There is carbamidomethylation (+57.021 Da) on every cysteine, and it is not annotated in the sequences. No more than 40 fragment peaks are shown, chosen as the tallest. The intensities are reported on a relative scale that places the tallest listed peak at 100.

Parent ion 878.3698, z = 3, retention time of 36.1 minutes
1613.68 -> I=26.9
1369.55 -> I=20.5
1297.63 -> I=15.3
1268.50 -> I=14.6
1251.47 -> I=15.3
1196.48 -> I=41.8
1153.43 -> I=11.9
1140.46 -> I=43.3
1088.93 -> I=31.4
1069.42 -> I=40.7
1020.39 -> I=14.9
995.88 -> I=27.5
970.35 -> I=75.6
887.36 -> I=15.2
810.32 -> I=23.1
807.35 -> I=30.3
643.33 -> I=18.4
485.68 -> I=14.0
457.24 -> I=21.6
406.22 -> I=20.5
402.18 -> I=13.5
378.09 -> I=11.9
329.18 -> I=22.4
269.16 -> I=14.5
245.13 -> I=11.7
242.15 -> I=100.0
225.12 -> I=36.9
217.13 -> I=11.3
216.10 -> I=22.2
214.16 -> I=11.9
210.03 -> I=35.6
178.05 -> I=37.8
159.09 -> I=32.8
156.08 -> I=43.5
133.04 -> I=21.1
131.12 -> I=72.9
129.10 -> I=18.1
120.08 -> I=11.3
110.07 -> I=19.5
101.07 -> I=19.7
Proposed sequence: LQSGAWGCCPFTQAVCCEDHIH - secure, 99%
Molecular formula: C110H161N33O35S4
Mass error: +6.1 ppm
Matched intensity: 82%
Species: Homo sapiens
Observed mass: 2632.088 Da
Peak labels: b2+ (242.15) | y7+ (970.35) | y1+ (156.08) | y9+ (1140.46) | y20++ (1196.48) | y8+ (1069.42) | b2-NH3+ (225.12) | immonium W (159.09) | y17++ (1088.93) | y13++ (807.35) | y16++ (995.88) | y13+ (1613.68) | y6+ (810.32) | b3+ (329.18) | QS internal (216.10) | b5+ (457.24) | immonium C(cam) (133.04) | y3+ (406.22) | y11+ (1369.55) | immonium Q (101.07) | immonium H (110.07) | b6+ (643.33) | y10-NH3+ (1251.47) | y14++ (887.36) | b9+ (1020.39) | y10+ (1268.50) | y2+ (269.16) | y7++ (485.68) | SGAW internal (402.18) | GCC internal (378.09) | a2+ (214.16) | PF internal (245.13) | immonium F (120.08) | PF-CO internal (217.13)

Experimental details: organism=Homo sapiens. Fragmentation | HCD.